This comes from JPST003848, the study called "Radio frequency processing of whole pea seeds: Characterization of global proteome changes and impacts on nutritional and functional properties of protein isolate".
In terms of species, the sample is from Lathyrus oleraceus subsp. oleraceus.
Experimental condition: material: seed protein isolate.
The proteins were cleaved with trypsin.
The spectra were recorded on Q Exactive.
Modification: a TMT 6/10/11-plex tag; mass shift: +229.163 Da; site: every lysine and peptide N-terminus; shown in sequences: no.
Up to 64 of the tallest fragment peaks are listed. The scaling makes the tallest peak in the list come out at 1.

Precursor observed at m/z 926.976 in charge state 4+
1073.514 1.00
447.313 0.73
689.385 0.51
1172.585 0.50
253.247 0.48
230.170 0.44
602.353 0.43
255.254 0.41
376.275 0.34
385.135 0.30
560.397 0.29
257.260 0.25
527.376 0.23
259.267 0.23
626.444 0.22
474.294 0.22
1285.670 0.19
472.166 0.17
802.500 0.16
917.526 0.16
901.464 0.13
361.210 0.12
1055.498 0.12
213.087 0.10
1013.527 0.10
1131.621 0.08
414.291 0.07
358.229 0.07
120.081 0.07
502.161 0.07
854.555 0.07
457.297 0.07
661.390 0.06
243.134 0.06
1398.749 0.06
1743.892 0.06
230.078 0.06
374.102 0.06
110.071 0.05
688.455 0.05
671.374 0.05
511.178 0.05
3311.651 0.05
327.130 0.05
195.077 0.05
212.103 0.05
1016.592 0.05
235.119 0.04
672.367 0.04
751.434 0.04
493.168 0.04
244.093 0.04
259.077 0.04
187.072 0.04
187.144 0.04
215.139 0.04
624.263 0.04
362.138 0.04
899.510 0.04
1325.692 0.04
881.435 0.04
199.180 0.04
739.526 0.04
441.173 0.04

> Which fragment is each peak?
{"376.275": "y1 +K", "447.313": "y2 +A", "560.397": "y3 +I", "688.455": "y4 +Q", "802.500": "y5 +N", "917.526": "y6 +D", "1016.592": "y7 +V", "1131.621": "y8 +D", "361.210": "b1 +M", "474.294": "b2 +L", "602.353": "b3 +Q", "689.385": "b4 +S", "901.464": "b6 +PD", "1073.514": "b8 +GD", "1172.585": "b9 +V", "1285.670": "b10 +I", "1398.749": "b11 +I", "899.510": "y6-H2O", "671.374": "b4-H2O", "1055.498": "b8-H2O", "661.390": "a4", "187.144": "internal TI-CO", "213.087": "internal PD", "215.139": "internal TI", "230.078": "internal ND", "243.134": "internal LE", "244.093": "internal DGA", "362.138": "internal M(ox)DV", "385.135": "internal PDGD", "230.170": "intact tag"}

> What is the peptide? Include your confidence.
1) MLQSPDGDVIISNDGATILEQM(ox)DVDNQIAK | confident, 99%

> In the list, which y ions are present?
y1, y2, y3, y4, y5, y6, y7 and y8.

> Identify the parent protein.
T-complex protein 1 subunit epsilon (KIW84_052782, A0A9D4WQZ2, Pisum sativum), residues 56 to 85.

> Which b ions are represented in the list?
b1, b2, b3, b4, b6, b8, b9, b10 and b11.